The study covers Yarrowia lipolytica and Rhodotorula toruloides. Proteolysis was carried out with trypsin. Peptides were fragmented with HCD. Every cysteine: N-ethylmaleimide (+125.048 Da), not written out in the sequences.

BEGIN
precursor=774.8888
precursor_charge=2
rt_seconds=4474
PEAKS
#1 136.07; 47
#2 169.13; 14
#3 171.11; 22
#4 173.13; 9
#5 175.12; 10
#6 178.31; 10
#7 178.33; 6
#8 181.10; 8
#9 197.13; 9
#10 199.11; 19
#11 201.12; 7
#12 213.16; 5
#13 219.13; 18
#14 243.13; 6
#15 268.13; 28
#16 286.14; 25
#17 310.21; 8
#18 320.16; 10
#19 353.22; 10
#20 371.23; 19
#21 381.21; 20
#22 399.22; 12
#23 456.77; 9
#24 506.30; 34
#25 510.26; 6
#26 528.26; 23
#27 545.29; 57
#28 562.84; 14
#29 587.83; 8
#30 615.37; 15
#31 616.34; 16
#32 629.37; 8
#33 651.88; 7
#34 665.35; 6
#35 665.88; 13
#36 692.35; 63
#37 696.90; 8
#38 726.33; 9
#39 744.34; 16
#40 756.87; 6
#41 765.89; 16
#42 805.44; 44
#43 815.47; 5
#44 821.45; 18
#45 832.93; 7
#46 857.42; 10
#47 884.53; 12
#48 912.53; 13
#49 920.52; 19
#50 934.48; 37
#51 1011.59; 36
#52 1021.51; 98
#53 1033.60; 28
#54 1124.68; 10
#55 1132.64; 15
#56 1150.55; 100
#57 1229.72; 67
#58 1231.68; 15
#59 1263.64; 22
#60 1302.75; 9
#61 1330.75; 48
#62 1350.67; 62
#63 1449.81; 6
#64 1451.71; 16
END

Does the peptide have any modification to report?
No modification to report.

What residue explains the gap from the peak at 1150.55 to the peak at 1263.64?
gap=113.09; residue=leucine or isoleucine (L/I); residue mass=113.08

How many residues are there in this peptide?
14 amino acid residues.

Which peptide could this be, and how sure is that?
PTSIESEIFPAMAR
Estimated confidence: high, 99%

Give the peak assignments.
a2 (171.11), internal SI-CO (173.13), y1 (175.12), b2-H2O (181.10), b2 (199.11), internal SI (201.12), internal IE (243.13), b3-H2O (268.13), b3 (286.14), a4 (371.23), b4-H2O (381.21), b4 (399.22), b5-H2O (510.26), b5 (528.26), y5 (545.29), y6 (692.35), b7-H2O (726.33), b7 (744.34), precursor-H2O++ (765.89), y7 (805.44), b8 (857.42), y8 (934.48), y9 (1021.51), y10 (1150.55), y11 (1263.64), y12 (1350.67), y13 (1451.71)

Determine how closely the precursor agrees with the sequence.
The mass error is -1.5 ppm, as the calculated m/z is 774.8900.

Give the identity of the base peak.
The signal at m/z 1150.55 corresponds to y10, namely the last 10 residues (ESEIFPAMAR), charge 1+.